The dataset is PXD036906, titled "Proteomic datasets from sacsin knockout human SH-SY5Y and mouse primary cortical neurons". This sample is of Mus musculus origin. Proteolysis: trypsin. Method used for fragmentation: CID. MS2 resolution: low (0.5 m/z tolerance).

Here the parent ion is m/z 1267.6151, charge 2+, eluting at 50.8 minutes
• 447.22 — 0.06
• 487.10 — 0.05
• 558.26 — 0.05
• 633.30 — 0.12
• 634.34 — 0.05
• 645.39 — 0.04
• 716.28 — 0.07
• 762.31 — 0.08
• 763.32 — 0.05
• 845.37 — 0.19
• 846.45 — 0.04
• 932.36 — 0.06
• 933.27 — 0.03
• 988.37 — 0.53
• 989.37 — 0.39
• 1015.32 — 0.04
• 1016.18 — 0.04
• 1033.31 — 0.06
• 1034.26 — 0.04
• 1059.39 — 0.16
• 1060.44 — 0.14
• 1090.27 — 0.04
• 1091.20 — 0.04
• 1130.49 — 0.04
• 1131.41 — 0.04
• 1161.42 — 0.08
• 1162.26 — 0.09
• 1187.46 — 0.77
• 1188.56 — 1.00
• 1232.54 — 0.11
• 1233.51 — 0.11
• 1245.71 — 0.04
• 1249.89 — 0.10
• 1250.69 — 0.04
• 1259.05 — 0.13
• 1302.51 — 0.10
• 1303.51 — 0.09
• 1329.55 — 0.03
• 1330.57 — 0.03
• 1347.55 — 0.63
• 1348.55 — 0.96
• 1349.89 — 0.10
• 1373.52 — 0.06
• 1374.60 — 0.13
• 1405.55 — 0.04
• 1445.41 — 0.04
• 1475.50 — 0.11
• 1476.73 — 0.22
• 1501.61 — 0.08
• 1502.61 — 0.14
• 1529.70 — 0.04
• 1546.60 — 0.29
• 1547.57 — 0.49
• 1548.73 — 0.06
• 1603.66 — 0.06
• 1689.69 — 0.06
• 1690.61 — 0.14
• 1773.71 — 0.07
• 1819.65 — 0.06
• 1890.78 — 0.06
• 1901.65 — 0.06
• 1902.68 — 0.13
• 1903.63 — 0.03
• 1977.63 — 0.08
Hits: {"[+229.1629]-AGEASAESTGAADGAAPEEGEAK[+229.1629]": 0.99}
Chemical formula: C98[13C]8H170N26[15N]2O43
Precursor error: -1.2 ppm
Matched intensity: 52%
Backbone bonds with an ion: 16 of 22
Source protein: Brain acid soluble protein 1 (Basp1, Q91XV3)
Measured neutral mass: 2533.216 Da
Order not shown by the fragments: A1-E3, A4-S5, P17-E18, G20-E21, A22-K23
Marked peaks:
y2 447.22
b3 487.10
y4 633.30
y4+i 634.34
b5 645.39
b6 716.28
y5 762.31
y5+i 763.32
b7 845.37
b7+i 846.45
b8 932.36
b8+i 933.27
y7 988.37
y7+i 989.37
b9-H2O 1015.32
b9 1033.31
b9+i 1034.26
y8 1059.39
y8+i 1060.44
b10 1090.27
y9 1130.49
b11 1161.42
y10 1187.46
b12 1232.54
b12+i 1233.51
y11 1302.51
y11+i 1303.51
b13-H2O 1329.55
b13 1347.55
y12 1373.52
b15 1475.50
y14 1501.61
b16 1546.60
y16 1689.69
b19 1901.65